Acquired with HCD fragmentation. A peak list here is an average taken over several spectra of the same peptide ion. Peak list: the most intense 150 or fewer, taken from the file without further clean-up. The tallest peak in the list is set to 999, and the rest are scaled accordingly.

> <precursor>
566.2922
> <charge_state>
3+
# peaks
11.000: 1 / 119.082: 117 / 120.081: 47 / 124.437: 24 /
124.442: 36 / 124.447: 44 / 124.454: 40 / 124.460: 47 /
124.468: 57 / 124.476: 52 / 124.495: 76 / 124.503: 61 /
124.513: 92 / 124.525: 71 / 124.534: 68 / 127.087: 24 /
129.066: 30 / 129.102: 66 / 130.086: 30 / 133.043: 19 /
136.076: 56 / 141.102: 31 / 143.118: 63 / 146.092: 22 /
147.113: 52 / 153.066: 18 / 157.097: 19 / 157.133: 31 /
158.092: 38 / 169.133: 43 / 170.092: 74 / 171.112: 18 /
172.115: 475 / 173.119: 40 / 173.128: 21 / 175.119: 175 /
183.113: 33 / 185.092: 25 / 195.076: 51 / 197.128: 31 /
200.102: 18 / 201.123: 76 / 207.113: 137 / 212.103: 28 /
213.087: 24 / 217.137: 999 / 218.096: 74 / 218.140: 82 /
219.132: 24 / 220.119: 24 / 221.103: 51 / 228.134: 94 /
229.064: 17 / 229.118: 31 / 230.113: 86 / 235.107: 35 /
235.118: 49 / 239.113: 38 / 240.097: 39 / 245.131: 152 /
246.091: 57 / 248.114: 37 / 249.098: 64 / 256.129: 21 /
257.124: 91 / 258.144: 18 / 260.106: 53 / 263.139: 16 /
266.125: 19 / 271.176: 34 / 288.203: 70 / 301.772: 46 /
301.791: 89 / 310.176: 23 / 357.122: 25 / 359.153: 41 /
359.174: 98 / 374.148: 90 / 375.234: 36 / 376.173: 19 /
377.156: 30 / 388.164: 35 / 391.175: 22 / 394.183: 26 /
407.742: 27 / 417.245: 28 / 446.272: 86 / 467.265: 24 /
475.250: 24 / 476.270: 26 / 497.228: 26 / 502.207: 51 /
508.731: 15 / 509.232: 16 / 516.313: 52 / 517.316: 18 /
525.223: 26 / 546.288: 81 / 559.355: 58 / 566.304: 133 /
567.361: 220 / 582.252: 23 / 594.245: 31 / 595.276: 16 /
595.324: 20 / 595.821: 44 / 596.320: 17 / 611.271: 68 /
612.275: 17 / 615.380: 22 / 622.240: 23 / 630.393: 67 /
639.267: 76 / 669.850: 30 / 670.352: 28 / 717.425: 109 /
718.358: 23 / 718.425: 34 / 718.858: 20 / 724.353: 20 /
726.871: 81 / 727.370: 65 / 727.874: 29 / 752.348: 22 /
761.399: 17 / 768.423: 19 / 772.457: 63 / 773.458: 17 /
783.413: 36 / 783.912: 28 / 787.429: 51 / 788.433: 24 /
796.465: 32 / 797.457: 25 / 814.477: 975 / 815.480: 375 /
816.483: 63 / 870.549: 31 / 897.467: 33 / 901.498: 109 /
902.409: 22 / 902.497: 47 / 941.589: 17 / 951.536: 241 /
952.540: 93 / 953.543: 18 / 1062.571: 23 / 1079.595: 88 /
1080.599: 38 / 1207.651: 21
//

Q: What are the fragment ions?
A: 175.119 y1, 288.203 y2, 375.234 y3, 446.272 y4, 559.355 y5, 630.393 y6, 717.425 y7, 814.477 y8, 407.742 y8^2, 951.536 y9, 476.270 y9^2, 1079.595 y10, 1207.651 y11, 669.850 y12^2, 726.871 y13^2, 783.413 y14^2, 245.131 b2, 359.174 b3, 158.092 y1-NH3, 271.176 y2-NH3, 796.465 y8-H2O, 797.457 y8-NH3, 467.265 y9-H2O^2, 1062.571 y10-NH3, 595.324 y11-H2O^2, 595.821 y11-NH3^2, 718.358 y13-NH3^2, 217.137 a2, 157.097 PS-CO internal, 173.128 SL-CO internal, 183.113 SL-H2O internal, 185.092 PS internal, 201.123 SL internal, 218.096 NM-CO internal, 228.134 LN internal, 235.118 HP internal, 246.091 NM internal, 256.129 PSA internal, 257.124 QQ internal, 260.106 MQ internal, 266.125 QH internal, 374.148 NMQ internal, 388.164 MQQ internal, 394.183 QQH internal, 502.207 NMQQ internal, 525.223 MQQH internal, 218.140 a2 13C, 596.320 y11-NH3^2 13C, 670.352 y12^2 13C, 718.425 y7 13C, 718.858 y13-NH3^2 13C, 727.370 y13^2 13C, 727.874 y13^2 13C2, 783.912 y14^2 13C, 815.480 y8 13C, 816.483 y8 13C2, 952.540 y9 13C, 953.543 y9 13C2, 1080.599 y10 13C

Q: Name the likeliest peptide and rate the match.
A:
1. MLNMQQHPSAIASLR 99%

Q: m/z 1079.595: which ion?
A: At m/z 1079.595: y10, corresponding to the last 10 residues (QHPSAIASLR), charge 1+.